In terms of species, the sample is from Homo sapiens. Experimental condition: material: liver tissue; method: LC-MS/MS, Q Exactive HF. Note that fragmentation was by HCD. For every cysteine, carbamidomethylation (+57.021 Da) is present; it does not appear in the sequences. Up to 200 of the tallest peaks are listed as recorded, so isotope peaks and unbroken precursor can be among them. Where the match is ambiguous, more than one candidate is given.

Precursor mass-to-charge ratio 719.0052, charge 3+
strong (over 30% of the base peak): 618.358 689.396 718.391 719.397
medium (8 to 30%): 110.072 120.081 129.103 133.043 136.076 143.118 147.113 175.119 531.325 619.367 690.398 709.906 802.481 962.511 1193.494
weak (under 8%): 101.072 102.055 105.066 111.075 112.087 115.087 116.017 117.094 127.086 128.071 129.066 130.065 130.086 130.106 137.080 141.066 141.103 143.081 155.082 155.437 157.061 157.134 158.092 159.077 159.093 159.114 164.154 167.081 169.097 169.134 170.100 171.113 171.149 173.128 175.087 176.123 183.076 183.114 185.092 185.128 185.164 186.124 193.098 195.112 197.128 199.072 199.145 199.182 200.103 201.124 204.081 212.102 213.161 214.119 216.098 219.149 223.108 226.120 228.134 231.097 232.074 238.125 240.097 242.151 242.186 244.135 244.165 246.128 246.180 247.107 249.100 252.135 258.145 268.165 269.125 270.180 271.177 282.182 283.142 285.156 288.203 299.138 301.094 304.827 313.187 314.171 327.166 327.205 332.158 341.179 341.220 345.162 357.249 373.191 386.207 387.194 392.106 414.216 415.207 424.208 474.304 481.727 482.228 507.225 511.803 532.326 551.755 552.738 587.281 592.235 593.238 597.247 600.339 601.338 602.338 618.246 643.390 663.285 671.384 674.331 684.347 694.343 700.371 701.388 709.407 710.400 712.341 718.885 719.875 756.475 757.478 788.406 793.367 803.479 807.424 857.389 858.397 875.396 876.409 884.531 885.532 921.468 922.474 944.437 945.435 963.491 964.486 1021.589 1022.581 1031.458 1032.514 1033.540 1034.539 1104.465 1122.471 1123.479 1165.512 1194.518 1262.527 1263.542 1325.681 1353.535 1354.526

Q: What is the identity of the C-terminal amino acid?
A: The residue is arginine (R).

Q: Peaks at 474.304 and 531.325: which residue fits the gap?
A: For a gap of 57.021, the match is glycine (G), with residue mass 57.021.

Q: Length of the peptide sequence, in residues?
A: 19 residues long.

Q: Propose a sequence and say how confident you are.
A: YLHPNSYSCACLASGSVLR, confident

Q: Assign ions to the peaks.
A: y1 +R (175.119); y2 +L (288.203); y4 +SV (474.304); y5 +G (531.325); y6 +S (618.358); y7 +A (689.396); y8 +L (802.481); y9 +C (962.511); y10 +A (1033.540); b3 +YLH (414.216); b6 +PNS (712.341); b8^2 +YS (481.727); b9 +C (1122.471); b10 +A (1193.494); b11 +C (1353.535); y1-NH3 (158.092); y2-NH3 (271.177); y7-H2O (671.384); b7-H2O (857.389); b9-H2O (1104.465); b9-H2O^2 (552.738); a6 (684.347); a10 (1165.512); int AS-H2O (141.066); int LA-CO (157.134); int AS (159.077); int LA (185.128); int VL-CO (185.164); int CA-CO (204.081); int PN (212.102); int VL (213.161); int ASG (216.098); int CA (232.074); int PNS (299.138); int ACL (345.162); int CAC (392.106); Imm-H (110.072); Imm-R-NH3 (112.087); Imm-C(cam) (133.043); Imm-Y (136.076); Imm-H 13C (111.075); Imm-Y 13C (137.080); y1 13C (176.123); b8^2 13C (482.228); y5 13C (532.326); y6 13C (619.367); y7 13C (690.398); y8 13C (803.479); b7-H2O 13C (858.397); y10 13C (1034.539); b9 13C (1123.479)

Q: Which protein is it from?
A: Protein deacetylase HDAC6 (HDAC6, Q9UBN7), residues 175 to 193.